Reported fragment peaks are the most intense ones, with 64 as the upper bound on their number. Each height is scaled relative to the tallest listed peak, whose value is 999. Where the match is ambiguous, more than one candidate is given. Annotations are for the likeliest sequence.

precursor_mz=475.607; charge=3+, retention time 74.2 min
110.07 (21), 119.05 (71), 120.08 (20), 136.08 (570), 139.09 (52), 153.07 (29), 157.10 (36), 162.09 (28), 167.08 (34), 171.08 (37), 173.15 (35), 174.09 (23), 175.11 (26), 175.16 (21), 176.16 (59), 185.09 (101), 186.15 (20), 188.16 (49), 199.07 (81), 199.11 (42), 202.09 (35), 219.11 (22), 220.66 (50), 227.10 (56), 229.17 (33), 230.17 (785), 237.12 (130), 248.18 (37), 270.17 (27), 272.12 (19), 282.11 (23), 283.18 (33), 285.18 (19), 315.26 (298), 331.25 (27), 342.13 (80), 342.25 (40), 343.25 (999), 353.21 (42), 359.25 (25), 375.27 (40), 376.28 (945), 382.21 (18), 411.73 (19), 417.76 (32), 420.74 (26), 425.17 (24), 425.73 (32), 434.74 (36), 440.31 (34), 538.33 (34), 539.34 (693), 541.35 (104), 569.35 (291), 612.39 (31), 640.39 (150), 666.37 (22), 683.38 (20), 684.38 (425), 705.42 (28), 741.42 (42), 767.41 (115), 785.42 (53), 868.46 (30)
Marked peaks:
ion	m/z
b1	343.25
y1	376.28
intact tag	230.17
y2	539.34
Imm-Y	136.08
b4	684.38
a1	315.26
b3	569.35
y3	640.39
b5-18	767.41
a3	541.35
PED internal	342.13
PE internal	227.10
b5	785.42
PE-28 internal	199.11
b2	440.31
b6-18	868.46
y2(2+)	270.17
y1-17	359.25
b4-18	666.37
Top candidate: (tmt)-LPEDTTYK(tmt), probability 0.99
Formula: C59[13C]8H107N11[15N]2O20
Monoisotopic mass: 1423.7964 Da
Bonds covered: 7 of 7
Neutral mass: 1423.799 Da
Order not shown by the fragments: none

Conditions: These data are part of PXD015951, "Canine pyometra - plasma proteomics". The sample is from Canis lupus familiaris. Sample conditions: material: blood plasma. Digestion protease: trypsin. These spectra were measured on Q Exactive Plus.